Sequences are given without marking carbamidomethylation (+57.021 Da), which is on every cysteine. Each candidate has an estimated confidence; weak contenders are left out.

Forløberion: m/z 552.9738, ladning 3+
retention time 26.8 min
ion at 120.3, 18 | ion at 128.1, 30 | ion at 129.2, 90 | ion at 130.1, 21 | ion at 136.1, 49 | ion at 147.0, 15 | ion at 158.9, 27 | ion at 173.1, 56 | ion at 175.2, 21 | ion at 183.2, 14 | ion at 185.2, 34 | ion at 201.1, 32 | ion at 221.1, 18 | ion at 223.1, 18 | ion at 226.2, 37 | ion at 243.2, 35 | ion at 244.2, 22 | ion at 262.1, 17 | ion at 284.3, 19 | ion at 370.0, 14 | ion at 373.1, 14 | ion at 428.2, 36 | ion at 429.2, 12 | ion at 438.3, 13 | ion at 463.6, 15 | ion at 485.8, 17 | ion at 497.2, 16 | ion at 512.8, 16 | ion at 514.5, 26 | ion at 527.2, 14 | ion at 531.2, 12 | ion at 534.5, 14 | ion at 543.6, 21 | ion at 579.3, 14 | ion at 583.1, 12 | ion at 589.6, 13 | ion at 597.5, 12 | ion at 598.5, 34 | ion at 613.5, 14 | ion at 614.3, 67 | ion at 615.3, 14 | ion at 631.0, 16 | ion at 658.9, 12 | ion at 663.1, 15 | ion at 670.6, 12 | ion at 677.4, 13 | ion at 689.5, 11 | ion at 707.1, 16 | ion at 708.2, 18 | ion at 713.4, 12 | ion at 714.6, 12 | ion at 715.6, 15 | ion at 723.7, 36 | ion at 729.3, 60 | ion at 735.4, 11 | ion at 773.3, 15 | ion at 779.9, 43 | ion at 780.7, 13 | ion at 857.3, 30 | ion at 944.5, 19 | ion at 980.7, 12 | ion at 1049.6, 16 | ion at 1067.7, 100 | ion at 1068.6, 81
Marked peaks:
* 147.0 = y1 +K
* 284.3 = y2 +H
* 428.2 = y4 +SG
* 527.2 = y5 +V
* 614.3 = y6 +S
* 713.4 = y7 +V
* 485.8 = y10²⁺ +IGS
* 1067.7 = y11 +P
* 534.5 = y11²⁺
* 598.5 = y12²⁺ +K
* 729.3 = y14²⁺ +FN
* 779.9 = y15²⁺ +T
* 201.1 = b2 +VT
* 944.5 = b9
* 658.9 = b13²⁺
* 1049.6 = y11-H2O
* 183.2 = b2-H2O
* 173.1 = a2
* 1068.6 = y11 isotope
Interpretation: VTFNKPIGSVSVSGHK
P(correct): 99%
Could also be: none close
Mods: none
Formula: C74H121N21O22
Calculated monoisotopic mass: 1655.8995 Da
Error: +0.0 ppm
Matched intensity: 42%
Backbone bonds with an ion: 12 of 15
Protein match: Serine decarboxylase (SDC, Q9MA74)
Species: Arabidopsis thaliana
Precursor neutral mass: 1655.900 Da
Residues the ladder does not order: F3-N4, I7-S9

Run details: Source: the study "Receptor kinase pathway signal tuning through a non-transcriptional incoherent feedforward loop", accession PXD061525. The material is from Arabidopsis thaliana. Experimental condition: treatment: mock; material: seedlings; time: 2 h treatment; extract: anti-GFP immunoprecipitate, MAKR5 gel band 60-100 kDa. The sample was digested using trypsin. MS used: Orbitrap Fusion. Fragment masses are of low resolution, good to about 0.5 m/z.